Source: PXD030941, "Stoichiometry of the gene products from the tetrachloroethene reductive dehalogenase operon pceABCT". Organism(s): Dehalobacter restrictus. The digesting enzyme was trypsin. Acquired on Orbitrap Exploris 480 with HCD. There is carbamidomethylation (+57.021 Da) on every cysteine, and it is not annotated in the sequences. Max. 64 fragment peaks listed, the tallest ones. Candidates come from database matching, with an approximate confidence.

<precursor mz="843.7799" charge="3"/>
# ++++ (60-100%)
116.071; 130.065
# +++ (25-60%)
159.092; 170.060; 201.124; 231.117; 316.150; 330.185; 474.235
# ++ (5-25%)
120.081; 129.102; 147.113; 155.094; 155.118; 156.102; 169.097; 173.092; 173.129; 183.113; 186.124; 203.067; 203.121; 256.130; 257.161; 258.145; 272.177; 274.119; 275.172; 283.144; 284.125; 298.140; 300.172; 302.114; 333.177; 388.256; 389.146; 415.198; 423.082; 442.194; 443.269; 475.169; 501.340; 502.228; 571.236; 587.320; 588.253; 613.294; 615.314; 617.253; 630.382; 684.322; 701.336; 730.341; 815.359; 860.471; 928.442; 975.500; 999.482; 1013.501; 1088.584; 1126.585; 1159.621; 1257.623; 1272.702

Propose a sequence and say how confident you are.
VMVIPTNEELMIALDTEEIIQK (firm)

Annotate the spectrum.
231.117	b2
330.185	b3
975.500	y8
1159.621	y10
1088.584	y9
571.236	internal PTNEE
203.121	a2
684.322	internal PTNEEL
129.102	y1-H2O
388.256	y3
860.471	y7
442.194	internal PTNE
275.172	y2
1013.501	b9
258.145	y2-NH3
630.382	y5
443.269	b4
1126.585	b10
1257.623	b11
475.169	internal DTEE
1272.702	y11
501.340	y4
147.113	y1
257.161	y2-H2O

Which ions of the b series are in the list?
b2, b3, b4, b9, b10 and b11.

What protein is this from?
Acetate kinase (ackA, A0A857DHN5), residues 378 to 399.

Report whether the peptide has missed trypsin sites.
No missed cleavages.

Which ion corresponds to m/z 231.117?
m/z 231.117 is labelled b2, which refers to the first 2 residues (VM), charge 1+.